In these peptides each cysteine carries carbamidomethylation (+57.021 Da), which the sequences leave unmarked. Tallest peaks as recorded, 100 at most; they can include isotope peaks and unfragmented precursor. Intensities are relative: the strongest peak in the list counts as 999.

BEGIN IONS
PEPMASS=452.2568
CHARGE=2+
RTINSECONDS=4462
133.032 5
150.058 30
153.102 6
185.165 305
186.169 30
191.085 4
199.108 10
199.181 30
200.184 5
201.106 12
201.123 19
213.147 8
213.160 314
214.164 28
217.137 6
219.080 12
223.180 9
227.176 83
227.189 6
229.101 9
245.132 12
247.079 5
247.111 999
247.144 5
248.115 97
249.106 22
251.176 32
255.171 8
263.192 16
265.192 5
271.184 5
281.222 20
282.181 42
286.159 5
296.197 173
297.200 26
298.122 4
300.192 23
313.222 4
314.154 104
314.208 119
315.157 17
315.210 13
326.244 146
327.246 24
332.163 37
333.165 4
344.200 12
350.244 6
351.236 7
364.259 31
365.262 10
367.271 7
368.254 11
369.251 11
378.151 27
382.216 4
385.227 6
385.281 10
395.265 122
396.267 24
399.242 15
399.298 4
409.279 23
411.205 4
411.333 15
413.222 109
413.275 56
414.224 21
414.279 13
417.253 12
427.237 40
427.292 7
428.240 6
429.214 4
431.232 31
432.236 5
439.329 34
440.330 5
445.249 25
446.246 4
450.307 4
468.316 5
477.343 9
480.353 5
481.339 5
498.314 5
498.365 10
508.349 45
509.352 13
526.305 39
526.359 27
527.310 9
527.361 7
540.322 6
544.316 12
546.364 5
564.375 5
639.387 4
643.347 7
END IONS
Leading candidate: IVILSMPM
Probability: 0.99
Modified residues: none; Elemental formula: C41H74N8O10S2; Intensity explained: 76%; Protein match: AMMECR1 domain-containing protein (Q6EXA5); Position in protein: 131-138; Peptide ends: one end was not made by the enzyme; Order not fixed by the main ion series: I1-V2
Labelled peaks: y1 = 150.06, a2 = 185.17, a2 M+1 = 186.17, internal SM-28 = 191.09, internal IL-28 = 199.18, internal IL-28 M+1 = 200.18, internal LS = 201.12, b2 = 213.16, b2 M+1 = 214.16, internal SM = 219.08, internal IL = 227.18, y2-18 = 229.10, y2 = 247.11, y2 M+1 = 248.12, internal ILS-18 = 296.20, internal ILS-18 M+1 = 297.20, internal LSM-18 = 314.15, internal ILS = 314.21, internal LSM-18 M+1 = 315.16, internal ILS M+1 = 315.21, b3 = 326.24, b3 M+1 = 327.25, internal LSM = 332.16, internal LSM M+1 = 333.17, y3 = 378.15, a4 = 411.33, internal VILS = 413.28, internal VILS M+1 = 414.28, internal LSMP = 429.21, b4 = 439.33, b4 M+1 = 440.33, internal ILSM = 445.25, a5 = 498.37, b5-18 = 508.35, b5-18 M+1 = 509.35, b5 = 526.36, b5 M+1 = 527.36, b6-18 = 639.39

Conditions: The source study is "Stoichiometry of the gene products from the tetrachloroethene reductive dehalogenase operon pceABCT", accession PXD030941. The sample derives from Dehalobacter restrictus. The protease used was trypsin. Acquisition details: instrument Orbitrap Exploris 480, fragmentation HCD.